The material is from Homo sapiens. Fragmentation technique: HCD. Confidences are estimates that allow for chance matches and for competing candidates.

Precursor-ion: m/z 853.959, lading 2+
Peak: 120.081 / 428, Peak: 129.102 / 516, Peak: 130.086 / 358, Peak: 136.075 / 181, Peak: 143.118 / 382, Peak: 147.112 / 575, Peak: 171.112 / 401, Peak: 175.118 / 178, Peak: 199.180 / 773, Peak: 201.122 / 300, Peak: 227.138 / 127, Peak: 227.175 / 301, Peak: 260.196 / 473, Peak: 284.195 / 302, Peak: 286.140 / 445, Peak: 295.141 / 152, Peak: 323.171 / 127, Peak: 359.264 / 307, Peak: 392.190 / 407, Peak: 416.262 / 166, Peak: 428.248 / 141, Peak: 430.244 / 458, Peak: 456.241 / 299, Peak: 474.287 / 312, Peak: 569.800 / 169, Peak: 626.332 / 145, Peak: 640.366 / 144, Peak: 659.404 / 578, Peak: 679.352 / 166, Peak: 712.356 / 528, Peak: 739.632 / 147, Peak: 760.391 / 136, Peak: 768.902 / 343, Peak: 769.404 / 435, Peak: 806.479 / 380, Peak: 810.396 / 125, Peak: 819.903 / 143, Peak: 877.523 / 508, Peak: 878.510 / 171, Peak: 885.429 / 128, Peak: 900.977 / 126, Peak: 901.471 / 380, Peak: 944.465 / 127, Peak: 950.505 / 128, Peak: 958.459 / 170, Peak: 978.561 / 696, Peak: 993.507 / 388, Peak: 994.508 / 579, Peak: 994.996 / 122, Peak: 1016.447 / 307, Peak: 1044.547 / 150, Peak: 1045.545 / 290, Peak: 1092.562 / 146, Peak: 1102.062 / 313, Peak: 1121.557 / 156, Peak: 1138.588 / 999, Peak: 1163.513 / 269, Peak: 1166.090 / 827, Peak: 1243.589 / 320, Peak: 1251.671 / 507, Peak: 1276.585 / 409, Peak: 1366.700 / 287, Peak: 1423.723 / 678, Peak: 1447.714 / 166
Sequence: GLIGDLC(+57.02)TAFGKDVLK
Confidence: firm
Modified residues: carbamidomethylation on C7
Bond coverage: 13 of 15
Organism: Homo sapiens
Neutral mass: 1705.903 Da
Order taken from the database: G1-L2, G11-K12
Fragment annotation: 1138.588 y10, 199.180 internal-LI-28, 978.561 y9, 1423.723 y13, 659.404 y6, 147.112 y1, 712.356 y13(2+), 129.102 y1-18, 877.523 y8, 1251.671 y11, 260.196 y2, 286.140 internal-IGD, 769.404 y14(2+) isotope, 120.081 imm(F), 171.112 b2, 143.118 a2, 806.479 y7, 130.086 y1-17, 768.902 y14(2+), 474.287 y4, 359.264 y3, 284.195 b3, 227.175 internal-LI, 456.241 b5, 1366.700 y12, 569.800 y10(2+), 1447.714 b14, 1121.557 y10-17, 626.332 y11(2+), 428.248 a5, 760.391 y14-17(2+)